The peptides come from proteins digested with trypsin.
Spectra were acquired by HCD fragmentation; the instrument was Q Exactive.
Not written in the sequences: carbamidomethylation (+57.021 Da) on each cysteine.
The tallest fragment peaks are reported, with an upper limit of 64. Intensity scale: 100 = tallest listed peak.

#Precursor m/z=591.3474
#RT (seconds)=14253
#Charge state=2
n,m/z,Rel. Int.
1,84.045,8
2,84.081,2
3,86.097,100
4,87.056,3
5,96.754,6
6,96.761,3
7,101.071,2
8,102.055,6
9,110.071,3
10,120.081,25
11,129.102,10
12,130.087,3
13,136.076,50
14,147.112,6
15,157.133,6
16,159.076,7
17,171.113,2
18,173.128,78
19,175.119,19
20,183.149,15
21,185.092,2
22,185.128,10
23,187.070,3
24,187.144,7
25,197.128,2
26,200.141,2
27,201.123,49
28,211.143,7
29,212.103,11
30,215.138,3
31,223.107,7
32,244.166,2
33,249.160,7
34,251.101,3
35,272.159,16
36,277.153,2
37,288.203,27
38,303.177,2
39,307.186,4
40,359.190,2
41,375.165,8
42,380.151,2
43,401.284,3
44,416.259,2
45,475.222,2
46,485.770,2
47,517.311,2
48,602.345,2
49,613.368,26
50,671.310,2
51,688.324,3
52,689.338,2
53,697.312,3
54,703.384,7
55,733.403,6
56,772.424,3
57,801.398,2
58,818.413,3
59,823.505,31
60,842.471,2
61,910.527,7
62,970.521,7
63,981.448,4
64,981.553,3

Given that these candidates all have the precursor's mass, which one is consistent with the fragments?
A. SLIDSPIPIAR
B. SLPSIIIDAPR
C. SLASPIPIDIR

Option: C; peptide: SLASPIPIDIR.

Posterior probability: 99%
Fragment annotation: immonium L/I at 86.097; internal-LA-CO at 157.133; internal-AS at 159.076; a2 at 173.128; y1 at 175.119; internal-PI-CO at 183.149; internal-SP at 185.092; internal-LA at 185.128; b2 at 201.123; internal-PI at 211.143; a3 at 244.166; b3 at 272.159; y2 at 288.203; y5++ at 307.186; b4 at 359.190; y5 at 613.368; y7 at 823.505; y8 at 910.527; y9 at 981.553